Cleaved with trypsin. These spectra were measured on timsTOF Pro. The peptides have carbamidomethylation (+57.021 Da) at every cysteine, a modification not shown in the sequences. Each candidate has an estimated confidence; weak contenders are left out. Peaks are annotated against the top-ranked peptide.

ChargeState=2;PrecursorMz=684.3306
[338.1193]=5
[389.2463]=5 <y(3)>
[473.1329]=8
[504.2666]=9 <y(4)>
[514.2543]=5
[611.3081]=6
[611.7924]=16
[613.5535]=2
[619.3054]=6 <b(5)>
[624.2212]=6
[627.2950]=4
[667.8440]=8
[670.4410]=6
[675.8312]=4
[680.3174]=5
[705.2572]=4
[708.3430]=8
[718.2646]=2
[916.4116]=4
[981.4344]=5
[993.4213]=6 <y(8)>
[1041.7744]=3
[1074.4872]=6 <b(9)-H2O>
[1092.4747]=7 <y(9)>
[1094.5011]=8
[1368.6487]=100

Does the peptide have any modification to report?
No reportable modification.

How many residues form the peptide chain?
11 residues.

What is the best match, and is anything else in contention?
FKVDEMNDIEK 99%

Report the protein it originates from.
histidine kinase (SAMN05444388_10556, A0A1M5NLP8), residues 159 to 169 (other genes whose proteins hold it: 1).

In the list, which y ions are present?
y3, y4, y8 and y9.

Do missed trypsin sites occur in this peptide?
Cleavage did not occur after K2; the total is 1.